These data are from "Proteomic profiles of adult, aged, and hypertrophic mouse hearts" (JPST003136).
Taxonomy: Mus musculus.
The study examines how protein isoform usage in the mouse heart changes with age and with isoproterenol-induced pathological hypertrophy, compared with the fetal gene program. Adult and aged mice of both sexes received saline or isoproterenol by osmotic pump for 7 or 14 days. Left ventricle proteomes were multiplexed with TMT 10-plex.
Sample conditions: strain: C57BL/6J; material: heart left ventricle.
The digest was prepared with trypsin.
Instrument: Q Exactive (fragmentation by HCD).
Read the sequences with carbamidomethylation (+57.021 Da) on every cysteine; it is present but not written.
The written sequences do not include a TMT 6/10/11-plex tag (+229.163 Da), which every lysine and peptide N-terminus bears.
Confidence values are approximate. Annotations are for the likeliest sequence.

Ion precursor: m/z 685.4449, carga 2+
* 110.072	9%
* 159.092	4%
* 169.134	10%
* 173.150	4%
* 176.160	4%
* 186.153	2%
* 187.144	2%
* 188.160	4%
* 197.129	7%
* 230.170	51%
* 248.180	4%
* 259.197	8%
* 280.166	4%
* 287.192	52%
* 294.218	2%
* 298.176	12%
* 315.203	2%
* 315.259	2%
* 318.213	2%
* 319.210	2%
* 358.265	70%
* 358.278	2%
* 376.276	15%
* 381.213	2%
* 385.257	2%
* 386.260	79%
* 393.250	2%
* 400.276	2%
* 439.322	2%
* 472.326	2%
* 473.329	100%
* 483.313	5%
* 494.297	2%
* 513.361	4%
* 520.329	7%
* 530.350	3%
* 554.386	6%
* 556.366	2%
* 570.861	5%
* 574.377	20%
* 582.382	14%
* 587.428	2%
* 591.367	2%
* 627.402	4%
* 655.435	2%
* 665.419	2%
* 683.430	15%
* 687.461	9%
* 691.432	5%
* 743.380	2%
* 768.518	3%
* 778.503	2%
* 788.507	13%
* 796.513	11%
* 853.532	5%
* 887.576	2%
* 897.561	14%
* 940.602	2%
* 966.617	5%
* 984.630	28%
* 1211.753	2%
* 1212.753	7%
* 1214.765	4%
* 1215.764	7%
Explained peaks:
y1 +K	376.276
y2 +P	473.329
y3 +T	574.377
y4 +L	687.461
y5 +T	788.507
y6 +V	887.576
y7 +P	984.630
b1 +G	287.192
b2 +V	386.260
b3 +P	483.313
b4 +V	582.382
b5 +T	683.430
b6 +L	796.513
b7 +T	897.561
y3-H2O	556.366
y7-H2O	966.617
b5-H2O	665.419
b6-H2O	778.503
a1	259.197
a2	358.265
a4	554.386
a5	655.435
a6	768.518
int VP-CO	169.134
int VP	197.129
int PVT-H2O	280.166
int PVT	298.176
tag ion	230.170
Best match: GVPVTLTPK (confidence 0.99)
PTMs: only the fixed ones; Formula: C58[13C]8H114N12[15N]2O16; Explained intensity: 82%; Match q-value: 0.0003